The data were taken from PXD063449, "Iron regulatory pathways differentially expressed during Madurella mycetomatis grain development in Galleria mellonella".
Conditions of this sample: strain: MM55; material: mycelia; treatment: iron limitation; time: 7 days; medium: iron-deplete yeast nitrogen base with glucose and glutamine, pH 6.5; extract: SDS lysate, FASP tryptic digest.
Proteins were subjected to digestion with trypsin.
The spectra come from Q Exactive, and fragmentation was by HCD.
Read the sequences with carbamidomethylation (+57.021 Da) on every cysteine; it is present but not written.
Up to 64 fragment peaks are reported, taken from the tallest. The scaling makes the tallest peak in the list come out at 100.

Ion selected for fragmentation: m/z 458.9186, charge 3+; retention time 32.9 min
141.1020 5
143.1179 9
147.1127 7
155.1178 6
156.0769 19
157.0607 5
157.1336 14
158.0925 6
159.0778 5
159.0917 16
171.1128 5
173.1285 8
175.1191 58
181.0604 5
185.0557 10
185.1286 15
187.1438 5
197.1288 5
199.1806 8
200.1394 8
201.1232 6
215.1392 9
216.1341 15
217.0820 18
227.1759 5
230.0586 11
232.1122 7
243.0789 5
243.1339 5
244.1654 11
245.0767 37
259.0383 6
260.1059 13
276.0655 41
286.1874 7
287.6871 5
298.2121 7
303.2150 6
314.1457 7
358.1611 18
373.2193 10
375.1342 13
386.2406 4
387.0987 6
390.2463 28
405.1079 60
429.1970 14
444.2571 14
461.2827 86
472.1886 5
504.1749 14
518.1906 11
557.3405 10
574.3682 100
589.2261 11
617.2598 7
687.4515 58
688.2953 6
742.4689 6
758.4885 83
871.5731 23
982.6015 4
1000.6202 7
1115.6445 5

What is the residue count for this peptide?
Number of residues: 12.

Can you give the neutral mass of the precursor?
Result 1373.734 Da; calc: (m/z − 1.00728) × 3.

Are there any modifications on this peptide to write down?
No reportable modification.

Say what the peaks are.
int. IA-28 at 157.1336 | y1-17 at 158.0925 | int. AS at 159.0778 | y1 at 175.1191 | int. IA at 185.1286 | int. II-28 at 199.1806 | int. EI-28 at 215.1392 | int. SK at 216.1341 | int. DE-28 at 217.0820 | int. II at 227.1759 | a2 at 232.1122 | int. EI at 243.1339 | int. DE at 245.0767 | b2 at 260.1059 | int. CD at 276.0655 | y2-17 at 286.1874 | y5^2 at 287.6871 | int. IAI at 298.2121 | y2 at 303.2150 | int. DEI at 358.1611 | y3-17 at 373.2193 | b3 at 375.1342 | int. CDE-18 at 387.0987 | y3 at 390.2463 | int. CDE at 405.1079 | int. DEIA at 429.1970 | y4-17 at 444.2571 | y4 at 461.2827 | b4 at 504.1749 | int. CDEI at 518.1906 | y5-17 at 557.3405 | y5 at 574.3682 | b5 at 617.2598 | y6 at 687.4515 | b6 at 688.2953 | y7 at 758.4885 | y8 at 871.5731 | y9-18 at 982.6015 | y9 at 1000.6202 | y10 at 1115.6445

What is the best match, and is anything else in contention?
VCDEIAIIASKR
Reliability: near certain, 99%

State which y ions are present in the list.
y1, y2, y3, y4, y5, y6, y7, y8, y9 and y10.

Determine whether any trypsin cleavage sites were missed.
No cut occurred after K11, so the count is 1.